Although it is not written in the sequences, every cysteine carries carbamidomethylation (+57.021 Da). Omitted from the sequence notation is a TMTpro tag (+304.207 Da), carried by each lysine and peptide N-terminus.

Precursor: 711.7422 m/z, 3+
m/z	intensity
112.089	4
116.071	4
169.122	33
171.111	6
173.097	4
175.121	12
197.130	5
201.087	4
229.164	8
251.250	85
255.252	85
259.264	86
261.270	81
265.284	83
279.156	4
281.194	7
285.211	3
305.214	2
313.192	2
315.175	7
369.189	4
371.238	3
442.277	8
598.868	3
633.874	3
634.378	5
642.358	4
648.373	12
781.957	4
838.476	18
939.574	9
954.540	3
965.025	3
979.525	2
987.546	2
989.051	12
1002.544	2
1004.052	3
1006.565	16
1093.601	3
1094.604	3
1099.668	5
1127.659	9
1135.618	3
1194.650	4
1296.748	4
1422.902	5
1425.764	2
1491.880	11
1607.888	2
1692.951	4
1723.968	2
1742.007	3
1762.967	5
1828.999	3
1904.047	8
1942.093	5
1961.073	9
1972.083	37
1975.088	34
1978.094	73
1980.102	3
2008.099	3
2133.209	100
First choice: SKDTSPAPVAEAVPR
Assignment confidence: strong
Next best: -
Formula: C81[13C]14H159N21[15N]4O29; Bonds covered: 10 of 14; Stretches of unproven order: K2-D3, P6-A7, P8-V9, V13-P14
Fragment annotation:
| m/z | ion |
|---|---|
| 175.121 | y1 |
| 305.214 | whole tag |
| 371.238 | y3 |
| 442.277 | y4 |
| 642.358 | y6 |
| 648.373 | b7(2+) |
| 781.957 | b10(2+) |
| 838.476 | y8 |
| 939.574 | b3 |
| 1006.565 | y10 |
| 1093.601 | y11 |
| 1094.604 | y11 isotope |
| 1099.668 | a5 |
| 1127.659 | b5 |
| 1194.650 | y12 |
| 1491.880 | b9 |
| 1723.968 | y14-H2O |
| 1742.007 | y14 |
| 1762.967 | b12 |
| 1942.093 | b14-NH3 |
| 2133.209 | precursor |

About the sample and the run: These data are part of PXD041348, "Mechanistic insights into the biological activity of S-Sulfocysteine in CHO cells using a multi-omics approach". Material from Cricetulus griseus was analysed. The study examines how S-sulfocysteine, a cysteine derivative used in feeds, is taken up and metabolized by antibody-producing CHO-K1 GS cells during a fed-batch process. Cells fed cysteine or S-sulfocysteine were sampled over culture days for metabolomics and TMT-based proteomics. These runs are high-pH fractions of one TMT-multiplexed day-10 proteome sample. Sample details: run type: fraction series; strain: CHO-K1 GS; material: cells; extract: tryptic peptides, high pH reversed-phase fraction; fraction: fraction 3. The protein sample was treated with trypsin for digestion. Run on timsTOF Pro.